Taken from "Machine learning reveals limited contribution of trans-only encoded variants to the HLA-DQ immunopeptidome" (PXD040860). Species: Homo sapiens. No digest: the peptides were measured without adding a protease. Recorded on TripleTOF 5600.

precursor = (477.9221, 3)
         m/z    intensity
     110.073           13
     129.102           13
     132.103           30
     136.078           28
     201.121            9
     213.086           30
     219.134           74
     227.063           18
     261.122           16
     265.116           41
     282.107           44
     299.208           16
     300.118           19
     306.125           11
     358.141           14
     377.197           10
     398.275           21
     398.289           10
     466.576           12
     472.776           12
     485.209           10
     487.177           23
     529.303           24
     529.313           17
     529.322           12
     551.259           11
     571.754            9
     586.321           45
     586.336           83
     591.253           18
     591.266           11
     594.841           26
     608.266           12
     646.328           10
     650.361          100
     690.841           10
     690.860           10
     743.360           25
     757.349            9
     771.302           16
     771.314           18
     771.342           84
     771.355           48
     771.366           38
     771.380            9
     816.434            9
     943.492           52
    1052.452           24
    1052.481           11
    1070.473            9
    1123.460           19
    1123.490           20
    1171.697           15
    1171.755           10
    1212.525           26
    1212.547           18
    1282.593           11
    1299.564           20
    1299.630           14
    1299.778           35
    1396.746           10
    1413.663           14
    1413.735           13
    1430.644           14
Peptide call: KGLVQFRDLNQN - 0.99
Formula: C62H102N20O19 | Precursor error: -12.9 ppm | Explained intensity: 19% | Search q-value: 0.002 | Precursor neutral mass: 1430.744 Da
Marked peaks: 650.361 -> b11^2+ | 586.336 -> b10^2+ | 398.275 -> b4 | 529.313 -> b9^2+ | 261.122 -> y2 | 299.208 -> b3 | 358.141 -> y3-NH3 | 472.776 -> b8^2+